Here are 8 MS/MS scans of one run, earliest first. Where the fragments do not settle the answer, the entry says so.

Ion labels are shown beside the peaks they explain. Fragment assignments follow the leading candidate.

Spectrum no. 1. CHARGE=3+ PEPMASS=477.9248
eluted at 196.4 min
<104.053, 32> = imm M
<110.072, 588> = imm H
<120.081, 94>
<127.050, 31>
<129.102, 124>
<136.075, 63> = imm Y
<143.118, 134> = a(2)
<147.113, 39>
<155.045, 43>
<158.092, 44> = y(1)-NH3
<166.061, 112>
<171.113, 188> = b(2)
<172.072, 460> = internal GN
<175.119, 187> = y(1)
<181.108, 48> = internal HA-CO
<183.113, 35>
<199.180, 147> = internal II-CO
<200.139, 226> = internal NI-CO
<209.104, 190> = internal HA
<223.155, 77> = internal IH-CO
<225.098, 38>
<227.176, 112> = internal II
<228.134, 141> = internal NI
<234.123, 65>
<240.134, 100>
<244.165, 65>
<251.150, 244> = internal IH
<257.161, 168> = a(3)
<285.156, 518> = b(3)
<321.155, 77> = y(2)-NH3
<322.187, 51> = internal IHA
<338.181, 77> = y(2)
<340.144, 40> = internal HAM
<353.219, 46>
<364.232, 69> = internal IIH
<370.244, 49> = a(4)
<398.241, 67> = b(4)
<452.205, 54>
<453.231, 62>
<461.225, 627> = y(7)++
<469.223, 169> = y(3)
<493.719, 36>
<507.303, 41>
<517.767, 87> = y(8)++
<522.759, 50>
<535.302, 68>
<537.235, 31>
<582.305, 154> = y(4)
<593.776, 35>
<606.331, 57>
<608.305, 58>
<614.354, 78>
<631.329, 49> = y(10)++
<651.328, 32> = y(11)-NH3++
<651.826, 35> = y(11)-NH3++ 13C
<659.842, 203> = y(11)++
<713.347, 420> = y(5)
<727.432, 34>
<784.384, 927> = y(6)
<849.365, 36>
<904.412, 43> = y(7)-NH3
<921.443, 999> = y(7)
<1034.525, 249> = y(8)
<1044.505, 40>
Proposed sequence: LGNIIHAMIMYR, 99%

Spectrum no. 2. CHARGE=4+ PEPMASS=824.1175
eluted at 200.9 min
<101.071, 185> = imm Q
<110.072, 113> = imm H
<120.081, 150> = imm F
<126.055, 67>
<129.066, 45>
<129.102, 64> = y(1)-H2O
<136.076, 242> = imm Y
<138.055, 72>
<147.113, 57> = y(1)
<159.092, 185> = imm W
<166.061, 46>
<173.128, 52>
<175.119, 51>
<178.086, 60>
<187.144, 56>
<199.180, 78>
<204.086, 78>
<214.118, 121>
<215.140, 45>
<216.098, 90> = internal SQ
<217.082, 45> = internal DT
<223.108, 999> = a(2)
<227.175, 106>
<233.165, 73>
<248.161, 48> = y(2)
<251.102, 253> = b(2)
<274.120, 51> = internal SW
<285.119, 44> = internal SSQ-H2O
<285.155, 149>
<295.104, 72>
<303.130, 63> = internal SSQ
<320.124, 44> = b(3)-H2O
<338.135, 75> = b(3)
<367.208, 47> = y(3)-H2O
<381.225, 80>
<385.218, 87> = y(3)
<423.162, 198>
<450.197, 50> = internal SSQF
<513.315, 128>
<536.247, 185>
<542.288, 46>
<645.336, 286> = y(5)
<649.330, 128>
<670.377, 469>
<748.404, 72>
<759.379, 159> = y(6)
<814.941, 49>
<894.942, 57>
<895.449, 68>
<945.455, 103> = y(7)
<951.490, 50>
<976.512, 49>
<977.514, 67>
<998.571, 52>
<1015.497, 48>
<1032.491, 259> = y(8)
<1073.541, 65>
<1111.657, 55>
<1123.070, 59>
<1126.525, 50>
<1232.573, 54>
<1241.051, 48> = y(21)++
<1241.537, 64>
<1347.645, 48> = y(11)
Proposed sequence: SYSSQFLDTYDAHNMSVDTVSWNPYHTK, 90%

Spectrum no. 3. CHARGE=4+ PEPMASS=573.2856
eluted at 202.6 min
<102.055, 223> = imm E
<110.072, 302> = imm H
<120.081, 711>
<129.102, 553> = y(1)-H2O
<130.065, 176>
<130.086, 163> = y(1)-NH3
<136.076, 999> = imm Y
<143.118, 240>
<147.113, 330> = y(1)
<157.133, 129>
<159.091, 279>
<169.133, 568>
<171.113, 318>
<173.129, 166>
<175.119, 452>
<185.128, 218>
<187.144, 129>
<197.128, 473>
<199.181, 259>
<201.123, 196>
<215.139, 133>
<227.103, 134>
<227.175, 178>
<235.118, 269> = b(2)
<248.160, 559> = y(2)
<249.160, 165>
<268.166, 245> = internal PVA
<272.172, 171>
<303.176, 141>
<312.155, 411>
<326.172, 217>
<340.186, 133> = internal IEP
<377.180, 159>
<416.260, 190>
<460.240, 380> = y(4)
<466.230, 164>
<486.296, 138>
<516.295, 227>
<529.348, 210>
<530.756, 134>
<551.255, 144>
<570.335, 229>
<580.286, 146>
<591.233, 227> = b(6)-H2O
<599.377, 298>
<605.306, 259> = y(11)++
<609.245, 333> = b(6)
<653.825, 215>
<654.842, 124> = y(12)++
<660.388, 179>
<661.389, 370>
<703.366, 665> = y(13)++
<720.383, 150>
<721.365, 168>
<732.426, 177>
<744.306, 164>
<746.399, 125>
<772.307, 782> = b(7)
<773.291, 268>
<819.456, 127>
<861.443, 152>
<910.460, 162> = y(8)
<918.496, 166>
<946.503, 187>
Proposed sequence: HPGMADYIPVAVEHAIEPDTK, 99%

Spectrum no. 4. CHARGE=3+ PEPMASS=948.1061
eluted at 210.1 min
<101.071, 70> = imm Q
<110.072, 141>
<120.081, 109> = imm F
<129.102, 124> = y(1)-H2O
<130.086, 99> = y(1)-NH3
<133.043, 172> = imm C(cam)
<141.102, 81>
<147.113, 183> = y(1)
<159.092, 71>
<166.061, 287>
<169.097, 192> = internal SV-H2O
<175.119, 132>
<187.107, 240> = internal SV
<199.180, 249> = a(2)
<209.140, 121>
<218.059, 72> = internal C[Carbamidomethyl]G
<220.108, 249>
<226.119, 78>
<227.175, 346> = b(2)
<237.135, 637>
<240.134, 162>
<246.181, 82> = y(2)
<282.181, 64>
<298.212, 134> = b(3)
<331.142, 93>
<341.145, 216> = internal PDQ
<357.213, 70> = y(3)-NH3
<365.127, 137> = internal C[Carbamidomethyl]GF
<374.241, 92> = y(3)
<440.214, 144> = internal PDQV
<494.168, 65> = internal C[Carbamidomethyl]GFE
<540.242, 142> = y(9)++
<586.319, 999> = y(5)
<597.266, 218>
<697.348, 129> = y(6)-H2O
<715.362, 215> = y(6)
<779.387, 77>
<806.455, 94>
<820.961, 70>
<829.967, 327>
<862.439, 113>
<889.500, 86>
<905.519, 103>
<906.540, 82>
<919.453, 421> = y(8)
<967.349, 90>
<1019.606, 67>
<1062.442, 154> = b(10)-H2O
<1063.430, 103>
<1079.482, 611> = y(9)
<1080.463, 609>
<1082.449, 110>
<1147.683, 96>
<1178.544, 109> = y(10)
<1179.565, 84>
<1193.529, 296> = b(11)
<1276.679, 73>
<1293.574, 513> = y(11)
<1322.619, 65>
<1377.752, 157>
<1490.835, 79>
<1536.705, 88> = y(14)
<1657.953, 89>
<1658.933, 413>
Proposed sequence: ILASSC[Carbamidomethyl]C[Carbamidomethyl]SSNILGSVN[Deamidated]VC[Carbamidomethyl]GFEPDQVK, 99%

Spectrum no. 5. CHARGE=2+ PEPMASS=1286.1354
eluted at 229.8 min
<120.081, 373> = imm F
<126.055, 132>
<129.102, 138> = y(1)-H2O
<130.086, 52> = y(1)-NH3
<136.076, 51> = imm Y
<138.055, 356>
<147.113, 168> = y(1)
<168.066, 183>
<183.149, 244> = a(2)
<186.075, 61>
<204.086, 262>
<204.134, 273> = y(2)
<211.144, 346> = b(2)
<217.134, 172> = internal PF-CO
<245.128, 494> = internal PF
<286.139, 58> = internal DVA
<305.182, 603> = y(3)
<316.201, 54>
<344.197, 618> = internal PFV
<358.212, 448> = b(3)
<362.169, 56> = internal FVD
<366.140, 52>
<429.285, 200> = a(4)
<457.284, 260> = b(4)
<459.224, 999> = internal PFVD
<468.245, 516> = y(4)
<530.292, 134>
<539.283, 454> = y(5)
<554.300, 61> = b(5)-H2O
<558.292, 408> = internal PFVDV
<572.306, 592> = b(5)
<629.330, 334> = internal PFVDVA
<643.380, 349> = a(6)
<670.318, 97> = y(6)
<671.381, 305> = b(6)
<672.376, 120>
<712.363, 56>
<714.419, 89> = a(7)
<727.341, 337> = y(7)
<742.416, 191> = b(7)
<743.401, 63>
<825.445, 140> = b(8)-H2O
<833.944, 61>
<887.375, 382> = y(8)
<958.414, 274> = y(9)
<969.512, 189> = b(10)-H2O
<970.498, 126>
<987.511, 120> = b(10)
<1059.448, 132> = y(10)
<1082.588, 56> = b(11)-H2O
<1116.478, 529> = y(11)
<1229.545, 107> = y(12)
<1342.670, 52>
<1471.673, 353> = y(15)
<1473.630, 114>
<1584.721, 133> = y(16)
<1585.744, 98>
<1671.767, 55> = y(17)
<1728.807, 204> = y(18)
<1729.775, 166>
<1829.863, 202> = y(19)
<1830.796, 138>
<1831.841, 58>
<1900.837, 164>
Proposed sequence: LPFVDVATGSLGQGLGTAC[Carbamidomethyl]GMAYTGK, 99%

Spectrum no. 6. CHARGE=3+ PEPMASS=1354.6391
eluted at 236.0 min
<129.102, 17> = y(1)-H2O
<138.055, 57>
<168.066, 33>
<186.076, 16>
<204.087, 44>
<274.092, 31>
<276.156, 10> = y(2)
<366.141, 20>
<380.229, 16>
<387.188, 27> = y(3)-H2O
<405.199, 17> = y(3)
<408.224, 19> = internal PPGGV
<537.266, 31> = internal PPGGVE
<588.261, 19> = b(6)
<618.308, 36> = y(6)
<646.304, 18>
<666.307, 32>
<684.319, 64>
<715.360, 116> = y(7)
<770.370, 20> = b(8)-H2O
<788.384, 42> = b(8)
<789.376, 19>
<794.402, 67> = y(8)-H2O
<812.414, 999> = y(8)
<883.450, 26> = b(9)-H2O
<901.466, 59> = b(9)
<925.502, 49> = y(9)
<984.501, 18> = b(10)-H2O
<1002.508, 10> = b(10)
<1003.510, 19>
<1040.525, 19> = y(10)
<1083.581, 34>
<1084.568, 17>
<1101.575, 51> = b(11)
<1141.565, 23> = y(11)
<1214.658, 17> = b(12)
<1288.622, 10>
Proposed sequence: AASKDDSIITVLTGN[Deamidated]GDYYSSGNDLTNFTDIPPGGVEEK, 60% or AASKDDSIITVLTGNGDYYSSGNDLTN[Deamidated]FTDIPPGGVEEK, 15% or AASKDDSIITVLTGNGDYYSSGN[Deamidated]DLTNFTDIPPGGVEEK, 10%
Same sequence; the site is what is uncertain.

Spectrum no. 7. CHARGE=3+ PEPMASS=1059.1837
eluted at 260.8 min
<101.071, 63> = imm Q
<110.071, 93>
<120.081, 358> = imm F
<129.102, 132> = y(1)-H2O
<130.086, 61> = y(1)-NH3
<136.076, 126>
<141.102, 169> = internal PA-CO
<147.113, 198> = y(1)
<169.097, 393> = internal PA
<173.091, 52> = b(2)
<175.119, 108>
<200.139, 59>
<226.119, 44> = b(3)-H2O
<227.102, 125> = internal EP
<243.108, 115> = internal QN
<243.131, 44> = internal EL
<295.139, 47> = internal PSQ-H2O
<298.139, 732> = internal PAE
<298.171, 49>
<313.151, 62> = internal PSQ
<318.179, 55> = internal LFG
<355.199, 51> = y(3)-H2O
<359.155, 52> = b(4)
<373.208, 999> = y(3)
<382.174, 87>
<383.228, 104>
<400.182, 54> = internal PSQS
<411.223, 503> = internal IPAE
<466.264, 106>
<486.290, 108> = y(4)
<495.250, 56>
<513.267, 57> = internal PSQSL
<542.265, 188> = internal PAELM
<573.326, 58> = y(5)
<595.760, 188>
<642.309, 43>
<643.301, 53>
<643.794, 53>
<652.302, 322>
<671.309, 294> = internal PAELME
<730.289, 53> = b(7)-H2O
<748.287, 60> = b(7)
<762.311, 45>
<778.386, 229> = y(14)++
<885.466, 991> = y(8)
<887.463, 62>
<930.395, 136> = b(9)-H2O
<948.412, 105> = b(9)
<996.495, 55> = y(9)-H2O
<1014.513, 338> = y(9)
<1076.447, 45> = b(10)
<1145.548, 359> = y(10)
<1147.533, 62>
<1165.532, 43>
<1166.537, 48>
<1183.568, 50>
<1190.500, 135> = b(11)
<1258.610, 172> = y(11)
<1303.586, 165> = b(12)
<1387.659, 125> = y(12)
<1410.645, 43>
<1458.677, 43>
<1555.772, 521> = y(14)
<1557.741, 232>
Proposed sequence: ATADTC[Carbamidomethyl]QSIQNLFGIPAELMEPSQSLPEK, 99%

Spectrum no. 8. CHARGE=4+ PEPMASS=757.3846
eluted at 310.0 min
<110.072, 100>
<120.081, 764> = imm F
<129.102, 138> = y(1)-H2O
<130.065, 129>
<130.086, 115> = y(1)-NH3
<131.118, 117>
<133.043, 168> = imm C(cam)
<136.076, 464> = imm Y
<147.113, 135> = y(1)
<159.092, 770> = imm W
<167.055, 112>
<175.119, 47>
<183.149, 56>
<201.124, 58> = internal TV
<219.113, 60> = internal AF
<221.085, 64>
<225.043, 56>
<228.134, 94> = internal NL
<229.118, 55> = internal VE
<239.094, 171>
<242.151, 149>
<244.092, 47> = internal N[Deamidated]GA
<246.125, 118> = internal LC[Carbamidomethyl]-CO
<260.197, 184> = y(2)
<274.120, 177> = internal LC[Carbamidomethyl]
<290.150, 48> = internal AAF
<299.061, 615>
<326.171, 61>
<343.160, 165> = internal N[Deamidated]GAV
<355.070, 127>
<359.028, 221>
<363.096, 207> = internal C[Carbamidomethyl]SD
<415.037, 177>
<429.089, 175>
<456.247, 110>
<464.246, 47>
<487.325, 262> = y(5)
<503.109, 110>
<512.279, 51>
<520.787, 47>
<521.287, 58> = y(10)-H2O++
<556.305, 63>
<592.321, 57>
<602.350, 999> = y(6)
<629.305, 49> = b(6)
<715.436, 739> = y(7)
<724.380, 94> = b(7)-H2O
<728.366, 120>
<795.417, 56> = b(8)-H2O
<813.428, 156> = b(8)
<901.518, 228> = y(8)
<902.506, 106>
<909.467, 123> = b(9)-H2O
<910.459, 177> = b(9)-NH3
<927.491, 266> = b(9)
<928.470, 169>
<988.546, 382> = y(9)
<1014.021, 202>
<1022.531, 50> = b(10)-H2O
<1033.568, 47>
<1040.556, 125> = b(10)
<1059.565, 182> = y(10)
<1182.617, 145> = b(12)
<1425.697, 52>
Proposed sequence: LGTVEELANLAAFLC[Carbamidomethyl]SDYASWIN[Deamidated]GAVIK, 90%

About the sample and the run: Organism: Homo sapiens. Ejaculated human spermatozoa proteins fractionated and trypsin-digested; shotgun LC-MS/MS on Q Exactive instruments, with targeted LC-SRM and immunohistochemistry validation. Experimental condition: material: ejaculated spermatozoa. Proteins were digested with trypsin. MS2 fragmentation method: HCD.